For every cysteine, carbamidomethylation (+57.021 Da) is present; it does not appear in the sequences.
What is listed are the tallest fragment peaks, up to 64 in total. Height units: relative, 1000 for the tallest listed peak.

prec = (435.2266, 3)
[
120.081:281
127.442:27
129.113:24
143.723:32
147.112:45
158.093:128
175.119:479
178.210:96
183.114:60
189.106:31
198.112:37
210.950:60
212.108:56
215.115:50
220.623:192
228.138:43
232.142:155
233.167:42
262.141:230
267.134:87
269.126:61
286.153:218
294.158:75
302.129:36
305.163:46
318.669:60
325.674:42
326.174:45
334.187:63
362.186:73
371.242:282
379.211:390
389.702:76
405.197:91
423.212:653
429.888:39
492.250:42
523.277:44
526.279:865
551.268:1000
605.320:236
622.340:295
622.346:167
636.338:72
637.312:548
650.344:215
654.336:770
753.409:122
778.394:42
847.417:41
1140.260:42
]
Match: ERHQVQFFGR (prob. 0.99)
Modified residues: none
Molecular formula: C58H86N20O15
Theoretical neutral mass: 1302.6582 Da
Precursor mass error: -0.1 ppm
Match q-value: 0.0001
Residues whose order the peaks leave open: E1-R2
Fragment matches: 120.081: immonium F | 129.113: immonium R | 158.093: y1-NH3 | 175.119: y1 | 212.108: b3++ | 215.115: y2-NH3 | 232.142: y2 | 267.134: b4-H2O++ | 269.126: b2-NH3 | 286.153: b2 | 325.674: b5++ | 362.186: y3-NH3 | 379.211: y3 | 389.702: b6++ | 405.197: b3-H2O | 423.212: b3 | 523.277: a4 | 526.279: y4 | 551.268: b4 | 622.346: a5 | 637.312: y5-NH3 | 650.344: b5 | 654.336: y5 | 753.409: y6 | 778.394: b6

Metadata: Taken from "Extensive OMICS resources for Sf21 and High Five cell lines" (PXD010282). The study's record names Spodoptera frugiperda and Trichoplusia ni. Conditions of this sample: strain: High Five; material: cells; extract: tryptic peptides, high pH reversed-phase prefractionated; method: MaxQuant Andromeda peak list, HCD FTMS. Proteolysis was carried out with trypsin. Fragment peaks have been charge-reduced to 1+ wherever their charge could be determined.